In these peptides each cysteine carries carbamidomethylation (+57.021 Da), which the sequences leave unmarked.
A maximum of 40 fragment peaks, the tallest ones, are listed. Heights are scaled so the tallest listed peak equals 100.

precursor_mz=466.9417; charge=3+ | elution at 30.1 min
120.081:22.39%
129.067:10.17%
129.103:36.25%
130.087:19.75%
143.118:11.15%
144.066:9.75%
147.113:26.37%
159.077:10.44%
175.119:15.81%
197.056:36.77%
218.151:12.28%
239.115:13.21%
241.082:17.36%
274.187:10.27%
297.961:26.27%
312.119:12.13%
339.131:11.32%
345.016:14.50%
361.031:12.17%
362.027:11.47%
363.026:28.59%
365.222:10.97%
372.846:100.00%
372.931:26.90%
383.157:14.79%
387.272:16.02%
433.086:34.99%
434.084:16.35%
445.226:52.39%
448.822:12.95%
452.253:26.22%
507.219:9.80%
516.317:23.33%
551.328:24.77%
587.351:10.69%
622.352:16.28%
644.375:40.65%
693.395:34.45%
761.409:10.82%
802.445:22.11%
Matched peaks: 175.12 (y1), 274.19 (y2), 387.27 (y3), 516.32 (y4), 587.35 (y5), 644.38 (y6), 802.45 (y8)
Likeliest peptide: GKLNALSAGAEIVR [0.99]
Molecular formula: C60H107N19O19
Monoisotopic mass: 1397.7991 Da
Mass error: +3.0 ppm
Matched intensity: 16%
Backbone bonds with an ion: 7 of 13
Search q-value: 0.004
Precursor neutral mass: 1397.803 Da
Residues the ladder does not order: G1-L6, S7-A8

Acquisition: Protein cleavage by trypsin. These are HCD spectra acquired on LTQ Orbitrap Elite.